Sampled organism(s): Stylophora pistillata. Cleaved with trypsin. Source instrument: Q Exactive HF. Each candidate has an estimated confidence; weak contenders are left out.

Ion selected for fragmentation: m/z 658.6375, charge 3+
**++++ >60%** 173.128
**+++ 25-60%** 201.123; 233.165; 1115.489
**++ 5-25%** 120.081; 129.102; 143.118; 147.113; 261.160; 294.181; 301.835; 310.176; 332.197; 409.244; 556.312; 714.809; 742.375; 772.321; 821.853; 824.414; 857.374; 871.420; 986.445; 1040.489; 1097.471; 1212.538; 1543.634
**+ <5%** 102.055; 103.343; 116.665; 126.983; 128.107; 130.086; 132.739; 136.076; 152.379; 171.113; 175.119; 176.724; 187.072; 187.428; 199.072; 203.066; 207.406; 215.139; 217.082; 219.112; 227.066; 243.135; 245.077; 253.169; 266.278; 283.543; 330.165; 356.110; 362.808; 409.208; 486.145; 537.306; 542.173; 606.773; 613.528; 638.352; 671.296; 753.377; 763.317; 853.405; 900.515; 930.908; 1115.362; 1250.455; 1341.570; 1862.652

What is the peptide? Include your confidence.
LFAVN(+0.98)SEGDSEADTKDFK
Est. probability: 99%

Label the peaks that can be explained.
102.06 [Imm-E], 120.08 [Imm-F], 129.10 [y1-H2O], 130.09 [y1-NH3], 147.11 [y1], 233.17 [a2], 261.16 [b2], 294.18 [y2], 332.20 [b3], 409.21 [y3], 537.31 [y4], 606.77 [y11++], 638.35 [y5], 671.30 [y12++], 714.81 [y13++], 753.38 [y6], 763.32 [y14-H2O++], 772.32 [y14++], 821.85 [y15++], 824.41 [y7], 857.37 [y16++], 930.91 [y17++], 1040.49 [y9], 1212.54 [y11], 1341.57 [y12], 1543.63 [y14]

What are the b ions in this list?
b2 and b3.

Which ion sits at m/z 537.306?
For m/z 537.306, the assignment is y4: the last 4 residues (KDFK), charge 1+.

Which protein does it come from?
Neural cell adhesion molecule 1 (Ncam1, A0A2B4S6H3), residues 691 to 708.

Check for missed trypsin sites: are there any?
Missed cleavage count: 1; located after K15.